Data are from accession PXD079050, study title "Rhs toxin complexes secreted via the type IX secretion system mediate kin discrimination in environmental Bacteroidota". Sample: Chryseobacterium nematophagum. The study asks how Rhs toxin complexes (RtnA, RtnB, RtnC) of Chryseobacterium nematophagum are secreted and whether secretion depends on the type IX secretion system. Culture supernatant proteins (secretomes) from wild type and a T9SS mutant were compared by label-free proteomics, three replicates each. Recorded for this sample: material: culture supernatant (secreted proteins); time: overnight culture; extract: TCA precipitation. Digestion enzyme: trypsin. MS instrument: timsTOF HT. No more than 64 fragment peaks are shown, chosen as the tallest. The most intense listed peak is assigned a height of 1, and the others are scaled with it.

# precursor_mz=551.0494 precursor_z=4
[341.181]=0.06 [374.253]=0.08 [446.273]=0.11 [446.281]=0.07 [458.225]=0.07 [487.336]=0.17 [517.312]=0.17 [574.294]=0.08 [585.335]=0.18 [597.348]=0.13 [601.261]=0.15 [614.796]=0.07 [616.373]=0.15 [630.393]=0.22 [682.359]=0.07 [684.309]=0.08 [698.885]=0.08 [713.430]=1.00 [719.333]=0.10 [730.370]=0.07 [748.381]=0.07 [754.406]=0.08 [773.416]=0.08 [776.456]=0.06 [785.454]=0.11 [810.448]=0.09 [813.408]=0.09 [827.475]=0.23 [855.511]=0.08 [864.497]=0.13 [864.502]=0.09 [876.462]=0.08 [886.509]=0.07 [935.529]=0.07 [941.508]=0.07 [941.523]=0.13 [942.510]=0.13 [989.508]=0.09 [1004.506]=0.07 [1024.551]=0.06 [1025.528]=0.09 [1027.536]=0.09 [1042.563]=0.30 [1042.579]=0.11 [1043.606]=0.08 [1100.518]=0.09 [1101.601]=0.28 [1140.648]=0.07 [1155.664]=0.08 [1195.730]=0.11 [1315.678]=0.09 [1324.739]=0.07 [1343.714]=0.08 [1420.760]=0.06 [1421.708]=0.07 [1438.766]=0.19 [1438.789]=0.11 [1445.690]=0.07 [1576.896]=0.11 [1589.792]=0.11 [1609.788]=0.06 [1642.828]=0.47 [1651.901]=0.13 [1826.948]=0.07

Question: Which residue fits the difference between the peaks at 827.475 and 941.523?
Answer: For a gap of 114.048, the match is asparagine (N), with residue mass 114.043.

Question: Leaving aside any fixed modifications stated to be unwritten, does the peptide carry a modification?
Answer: Affirmative: carbamidomethylation on C9.

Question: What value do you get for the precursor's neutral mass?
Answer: 2200.168 Da; that is (m/z − 1.00728) times 4.

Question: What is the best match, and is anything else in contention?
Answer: IGFKIPETC[Carbamidomethyl]ITNNPEIARK
Match confidence: 99%

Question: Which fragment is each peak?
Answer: y3 = 374.25; b4 = 446.27; y4 = 487.34; y5 = 616.37; y6 = 713.43; b7 = 785.45; y7-NH3 = 810.45; y14-NH3++ = 813.41; y7 = 827.48; b8 = 886.51; y8 = 941.52; y16++ = 942.51; y9-H2O = 1024.55; y9-NH3 = 1025.53; y9 = 1042.56; y10 = 1155.66; y11 = 1315.68; y14 = 1642.83
Further peaks fit a co-eluting peptide: TLNNKFASFIDKVR/3 at m/z 551.64, with y4 = 517.31; y5 = 630.39; y7 = 864.50; b8 = 876.46; y8 = 935.53; y11 = 1324.74; y12 = 1438.79